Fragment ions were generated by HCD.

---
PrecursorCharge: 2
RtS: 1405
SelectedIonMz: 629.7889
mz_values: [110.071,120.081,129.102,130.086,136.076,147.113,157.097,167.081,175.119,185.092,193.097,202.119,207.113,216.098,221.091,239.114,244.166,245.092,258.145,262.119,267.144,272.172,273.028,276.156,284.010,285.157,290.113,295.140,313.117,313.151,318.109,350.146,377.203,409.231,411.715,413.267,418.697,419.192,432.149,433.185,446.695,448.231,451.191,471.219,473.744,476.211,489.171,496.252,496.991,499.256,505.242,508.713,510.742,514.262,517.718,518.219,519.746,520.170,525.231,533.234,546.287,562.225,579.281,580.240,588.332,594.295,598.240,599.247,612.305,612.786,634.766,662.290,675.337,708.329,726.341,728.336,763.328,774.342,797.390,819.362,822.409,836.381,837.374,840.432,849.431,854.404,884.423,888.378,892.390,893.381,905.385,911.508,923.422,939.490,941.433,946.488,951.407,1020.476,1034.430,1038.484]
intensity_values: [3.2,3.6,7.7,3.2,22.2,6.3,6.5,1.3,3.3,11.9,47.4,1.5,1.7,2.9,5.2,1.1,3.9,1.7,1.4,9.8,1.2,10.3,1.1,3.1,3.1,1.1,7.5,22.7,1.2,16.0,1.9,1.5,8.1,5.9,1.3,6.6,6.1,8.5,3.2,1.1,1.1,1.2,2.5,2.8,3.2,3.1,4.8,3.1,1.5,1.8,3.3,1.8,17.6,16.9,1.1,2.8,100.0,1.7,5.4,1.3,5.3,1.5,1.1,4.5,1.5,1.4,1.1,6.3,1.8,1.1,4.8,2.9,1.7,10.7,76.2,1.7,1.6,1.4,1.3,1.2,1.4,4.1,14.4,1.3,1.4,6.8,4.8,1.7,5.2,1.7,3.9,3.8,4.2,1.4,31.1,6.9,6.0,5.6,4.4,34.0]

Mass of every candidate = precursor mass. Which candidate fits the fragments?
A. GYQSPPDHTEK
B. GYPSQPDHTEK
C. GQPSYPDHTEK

(B)
Totals of matched b and y ions: 9 for A, 12 for B and 6 for C.

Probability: 99%
Marked peaks: 147.11 y1, 276.16 y2, 377.20 y3, 514.26 y4, 726.34 y6, 854.40 y7, 941.43 y8, 471.22 y8²⁺, 1038.48 y9, 519.75 y9²⁺, 221.09 b2, 533.23 b5, 129.10 y1-H2O, 130.09 y1-NH3, 258.15 y2-H2O, 496.25 y4-H2O, 708.33 y6-H2O, 836.38 y7-H2O, 837.37 y7-NH3, 418.70 y7-H2O²⁺, 419.19 y7-NH3²⁺, 923.42 y8-H2O, 1020.48 y9-H2O, 510.74 y9-H2O²⁺, 193.10 a2, 505.24 a5, 157.10 int PS-CO, 167.08 int PS-H2O, 185.09 int PS, 216.10 int SQ, 239.11 int HT, 295.14 int PSQ-H2O, 313.15 int PSQ, 350.15 int PDH, 451.19 int PDHT, 476.21 int YPSQ, 525.23 int PSQPD, 580.24 int PDHTE, 662.29 int PSQPDH, 110.07 imm(H), 136.08 imm(Y)